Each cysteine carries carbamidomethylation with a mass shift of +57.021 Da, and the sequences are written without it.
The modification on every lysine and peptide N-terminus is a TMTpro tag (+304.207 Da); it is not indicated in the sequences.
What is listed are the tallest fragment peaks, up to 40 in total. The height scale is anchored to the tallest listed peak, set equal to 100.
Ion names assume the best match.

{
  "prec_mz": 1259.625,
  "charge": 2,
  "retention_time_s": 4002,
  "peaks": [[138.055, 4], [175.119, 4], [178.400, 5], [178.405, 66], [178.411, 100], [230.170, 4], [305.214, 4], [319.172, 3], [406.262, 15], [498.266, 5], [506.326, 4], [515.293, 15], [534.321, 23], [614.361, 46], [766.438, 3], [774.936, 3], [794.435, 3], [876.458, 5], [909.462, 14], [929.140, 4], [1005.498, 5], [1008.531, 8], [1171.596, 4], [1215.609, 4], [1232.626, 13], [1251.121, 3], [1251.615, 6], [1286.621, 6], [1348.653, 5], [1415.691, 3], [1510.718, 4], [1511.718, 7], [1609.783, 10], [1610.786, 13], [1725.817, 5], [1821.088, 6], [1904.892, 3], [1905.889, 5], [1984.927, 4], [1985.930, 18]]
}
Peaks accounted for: 175.12 y1 | 305.21 whole tag | 319.17 y3 | 406.26 b1 | 498.27 y5-NH3 | 506.33 a2 | 515.29 y5 | 534.32 b2 | 614.36 y6 | 766.44 a4 | 794.44 b4 | 876.46 y8 | 909.46 b5 | 1005.50 y9 | 1008.53 b6 | 1171.60 b7 | 1215.61 y11-NH3 | 1232.63 y11 | 1251.12 precursor-NH3++ | 1251.62 precursor-NH3++ iso1 | 1286.62 b8 | 1510.72 y13 | 1511.72 y13 iso1 | 1609.78 y14 | 1610.79 y14 iso1 | 1904.89 b13 | 1905.89 b13 iso1 | 1984.93 y17 | 1985.93 b14-H2O
Match: TQPYDVYDQVEFDVPVGSR - 0.99
Modifications: only the fixed ones | Molecular formula: C107[13C]7H169N25[15N]2O37 | Bond coverage: 13 of 18 | Source protein: NADH dehydrogenase [ubiquinone] iron-sulfur protein 2, mitochondrial (NDUFS2, O75306) | Residues: 305-323 | Neutral mass: 2517.235 Da | Order not shown by the fragments: P3-Y4, Q9-V10, F12-D13, P15-V16, G17-S18

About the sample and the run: The biological source of the sample is Homo sapiens. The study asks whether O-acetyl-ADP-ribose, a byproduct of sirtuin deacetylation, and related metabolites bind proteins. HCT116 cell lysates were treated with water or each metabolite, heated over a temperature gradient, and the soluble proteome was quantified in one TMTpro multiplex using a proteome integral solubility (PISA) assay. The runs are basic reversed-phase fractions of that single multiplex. The peptides come from proteins digested with trypsin. These are HCD spectra acquired on Orbitrap Fusion Lumos.